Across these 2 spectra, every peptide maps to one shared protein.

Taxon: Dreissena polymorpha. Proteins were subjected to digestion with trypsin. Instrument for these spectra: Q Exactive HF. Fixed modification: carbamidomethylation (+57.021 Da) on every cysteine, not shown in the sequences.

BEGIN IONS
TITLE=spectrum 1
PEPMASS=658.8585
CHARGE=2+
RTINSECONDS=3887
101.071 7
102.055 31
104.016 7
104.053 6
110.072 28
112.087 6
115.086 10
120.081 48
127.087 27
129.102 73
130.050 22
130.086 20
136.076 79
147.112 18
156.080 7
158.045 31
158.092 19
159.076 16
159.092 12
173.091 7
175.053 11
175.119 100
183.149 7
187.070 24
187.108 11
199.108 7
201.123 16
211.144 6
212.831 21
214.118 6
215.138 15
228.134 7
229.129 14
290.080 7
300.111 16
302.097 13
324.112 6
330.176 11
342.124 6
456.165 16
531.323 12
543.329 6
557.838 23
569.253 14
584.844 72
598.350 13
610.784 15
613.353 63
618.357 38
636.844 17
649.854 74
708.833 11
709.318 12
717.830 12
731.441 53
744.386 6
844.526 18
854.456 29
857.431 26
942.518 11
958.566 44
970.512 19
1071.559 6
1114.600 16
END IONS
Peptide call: [+42.0106]-CRNIISALTAR
Chance of being right: 0.90
Other contenders: none found
Peak annotations: Imm-R-NH3 (112.087), y1-NH3 (158.092), a1 (175.053), y1 (175.119), y2-NH3 (229.129), y3-NH3 (330.176), b2-NH3 (342.124), b3-NH3 (456.165), y5 (531.323), y10^2 (557.838), b4-NH3 (569.253), y6 (618.357), p-H2O^2 (649.854), y7 (731.441), y8 (844.526), b7 (857.431), a8 (942.518), y9 (958.566), b8 (970.512), b9 (1071.559)

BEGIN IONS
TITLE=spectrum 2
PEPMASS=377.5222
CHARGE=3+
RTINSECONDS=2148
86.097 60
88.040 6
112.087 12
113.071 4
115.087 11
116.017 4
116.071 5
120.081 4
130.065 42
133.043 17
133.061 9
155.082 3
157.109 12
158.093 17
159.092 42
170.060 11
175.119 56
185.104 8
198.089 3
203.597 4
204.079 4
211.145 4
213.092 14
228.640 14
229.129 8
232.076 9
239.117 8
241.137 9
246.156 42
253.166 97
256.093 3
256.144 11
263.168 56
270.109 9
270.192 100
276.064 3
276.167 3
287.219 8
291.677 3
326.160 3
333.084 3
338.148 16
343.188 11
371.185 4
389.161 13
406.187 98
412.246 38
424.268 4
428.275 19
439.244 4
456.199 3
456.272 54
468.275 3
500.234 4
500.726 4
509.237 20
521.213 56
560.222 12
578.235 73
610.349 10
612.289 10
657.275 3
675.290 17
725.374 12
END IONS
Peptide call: LRWPGDCAR
Chance of being right: 0.99
Other contenders: none found
Peak annotations: Imm-L/I (86.097), Imm-D (88.040), Imm-R-NH3 (112.087), Imm-C(cam) (133.043), internal PG (155.082), y1-H2O (157.109), y1-NH3 (158.093), Imm-W (159.092), y1 (175.119), y3^2 (203.597), internal CA-CO (204.079), b3^2 (228.640), y2-NH3 (229.129), internal CA (232.076), y2 (246.156), b2-NH3 (253.166), internal PGD (270.109), b2 (270.192), internal DC (276.064), internal GDC (333.084), y6^2 (338.148), internal RW (343.188), y3-NH3 (389.161), y3 (406.187), a3 (428.275), b3-NH3 (439.244), b3 (456.272), y8-H2O^2 (500.234), y8-NH3^2 (500.726), y8^2 (509.237), y4 (521.213), y5-H2O (560.222), y5 (578.235), b5 (610.349), y6-H2O (657.275), y6 (675.290), b6 (725.374)

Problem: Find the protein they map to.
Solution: Uncharacterized protein (DPMN_037637, A0A9D4RQ01).

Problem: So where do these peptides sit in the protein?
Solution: LRWPGDCAR (41-49), CRNIISALTAR (94-104).

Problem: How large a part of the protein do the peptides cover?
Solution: 20/129 residues (16%).